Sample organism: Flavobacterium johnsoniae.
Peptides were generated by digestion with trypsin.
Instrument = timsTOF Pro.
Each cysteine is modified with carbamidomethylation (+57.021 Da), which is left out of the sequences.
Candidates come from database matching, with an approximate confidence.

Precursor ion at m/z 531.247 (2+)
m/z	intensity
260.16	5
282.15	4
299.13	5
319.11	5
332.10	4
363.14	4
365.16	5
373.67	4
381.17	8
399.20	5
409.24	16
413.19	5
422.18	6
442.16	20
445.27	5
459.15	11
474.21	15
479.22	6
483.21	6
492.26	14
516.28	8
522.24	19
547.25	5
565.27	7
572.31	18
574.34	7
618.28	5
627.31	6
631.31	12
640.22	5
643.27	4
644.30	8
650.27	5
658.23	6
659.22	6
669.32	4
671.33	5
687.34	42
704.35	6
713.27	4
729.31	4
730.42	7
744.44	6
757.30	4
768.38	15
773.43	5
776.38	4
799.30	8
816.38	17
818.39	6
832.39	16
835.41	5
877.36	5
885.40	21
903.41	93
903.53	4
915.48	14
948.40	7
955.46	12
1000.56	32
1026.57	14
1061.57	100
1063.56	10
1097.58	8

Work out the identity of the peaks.
y3 409.24 | y4 572.31 | y5 687.34 | y6 816.38 | y7 903.41 | y5-18 669.32 | y7-18 885.40 | y8-17(2+) 479.22 | prec-18(2+) 522.24 | internal-DYY 442.16

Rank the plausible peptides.
- SASEDYYVK (confidence 0.99)